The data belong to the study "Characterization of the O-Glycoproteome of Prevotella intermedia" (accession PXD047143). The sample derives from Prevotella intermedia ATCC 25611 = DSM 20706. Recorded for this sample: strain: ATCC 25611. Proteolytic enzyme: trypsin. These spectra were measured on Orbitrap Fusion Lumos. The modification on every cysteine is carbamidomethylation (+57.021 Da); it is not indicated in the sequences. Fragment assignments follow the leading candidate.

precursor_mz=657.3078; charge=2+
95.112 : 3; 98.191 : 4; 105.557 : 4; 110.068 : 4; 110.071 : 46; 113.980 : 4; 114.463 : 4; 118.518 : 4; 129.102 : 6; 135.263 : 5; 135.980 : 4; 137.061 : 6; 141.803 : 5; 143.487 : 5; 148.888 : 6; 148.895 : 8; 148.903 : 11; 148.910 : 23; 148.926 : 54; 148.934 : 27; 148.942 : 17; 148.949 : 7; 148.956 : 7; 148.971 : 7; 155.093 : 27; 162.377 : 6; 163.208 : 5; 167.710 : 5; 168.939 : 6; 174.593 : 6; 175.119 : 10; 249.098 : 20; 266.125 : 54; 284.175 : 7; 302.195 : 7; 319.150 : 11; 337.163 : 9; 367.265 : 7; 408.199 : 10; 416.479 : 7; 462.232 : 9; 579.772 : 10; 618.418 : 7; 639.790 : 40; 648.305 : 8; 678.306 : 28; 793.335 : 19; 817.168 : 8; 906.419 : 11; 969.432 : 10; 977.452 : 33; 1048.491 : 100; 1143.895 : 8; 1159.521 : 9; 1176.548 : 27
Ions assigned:
  175.119 y1 +R
  462.232 y4 +GTE
  678.306 y6 +SE
  793.335 y7 +D
  906.419 y8 +L
  977.452 y9 +A
  1048.491 y10 +A
  1176.548 y11 +Q
  266.125 b2 +HQ
  337.163 b3 +A
  408.199 b4 +A
  1159.521 y11-NH3
  579.772 y11-H2O++
  249.098 b2-NH3
  319.150 b3-H2O
  648.305 parent-H2O++
  110.071 Imm-H
Putative peptide: HQAALDSEGTER (confident)
Chemical formula: C52H84N18O22; Precursor error: +0.2 ppm; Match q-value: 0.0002